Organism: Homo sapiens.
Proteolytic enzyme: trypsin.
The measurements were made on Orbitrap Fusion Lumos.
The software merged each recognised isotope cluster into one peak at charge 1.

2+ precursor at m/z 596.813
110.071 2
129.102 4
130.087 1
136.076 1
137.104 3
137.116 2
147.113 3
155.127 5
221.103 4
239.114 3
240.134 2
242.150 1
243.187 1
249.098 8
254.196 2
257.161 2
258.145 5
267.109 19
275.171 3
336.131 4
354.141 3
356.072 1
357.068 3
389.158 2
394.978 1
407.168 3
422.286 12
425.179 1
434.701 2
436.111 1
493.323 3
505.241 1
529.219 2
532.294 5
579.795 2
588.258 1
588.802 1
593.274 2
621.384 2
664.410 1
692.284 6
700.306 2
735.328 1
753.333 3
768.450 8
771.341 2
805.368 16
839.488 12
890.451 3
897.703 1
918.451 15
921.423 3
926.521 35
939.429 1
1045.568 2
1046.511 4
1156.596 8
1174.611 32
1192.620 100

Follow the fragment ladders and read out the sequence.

Precursor m/z 596.813 at 2+ works out to 1191.611 Da neutral mass.

y-ion series, C-terminus onward, starting at 19.018 (water plus a proton):
y1 155.127: +136.109 = K(+8.01)
y2 254.196: +99.069 = V
y4 422.286: +168.090 = tentatively A + P, order unknown
y5 493.323: +71.037 = A
y6 621.384: +128.061 = Q
y7 768.450: +147.066 = F
y8 839.488: +71.038 = A
y9 926.521: +87.033 = S
Last y -> MH+ (whole peptide): 266.10 = tentatively E + H, order unknown

We read the b series from the N-terminus, starting from a proton (1.007):
b2 267.109: +266.102 = tentatively E + H, order unknown
b3 354.141: +87.032 = S
b4 425.179: +71.038 = A
b6 700.306: +275.127 = tentatively F + Q, or K + M(+15.99), order unknown
b7 771.341: +71.035 = A
b9 939.429: +168.088 = tentatively A + P, order unknown
How far from the last b ion to MH+ minus water? 235.18 = a gap, left open

Putting the steps together: [266.102 Da]SAFQA[168.088 Da]VK(+8). This is not a full sequence.

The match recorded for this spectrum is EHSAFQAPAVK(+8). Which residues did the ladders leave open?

The gap of 266.102 is EH, calculated 266.102.
The gap of 168.088 is PA, calculated 168.090.
Total: 1191.613 Da calculated, 1191.611 Da from the precursor.

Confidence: near certain, 99%
Annotation: H immonium (110.07), y1-H2O (137.12), y1 (155.13), a2 (239.11), internal APA (240.13), b2-H2O (249.10), y2 (254.20), b2 (267.11), b3-H2O (336.13), b3 (354.14), b4-H2O (407.17), y4 (422.29), b4 (425.18), b8++ (434.70), y5 (493.32), y10++ (532.29), y6 (621.38), b6 (700.31), b7-H2O (753.33), y7 (768.45), b7 (771.34), y8 (839.49), b9-H2O (921.42), y9 (926.52), b9 (939.43), y10-H2O (1045.57), p (1192.62)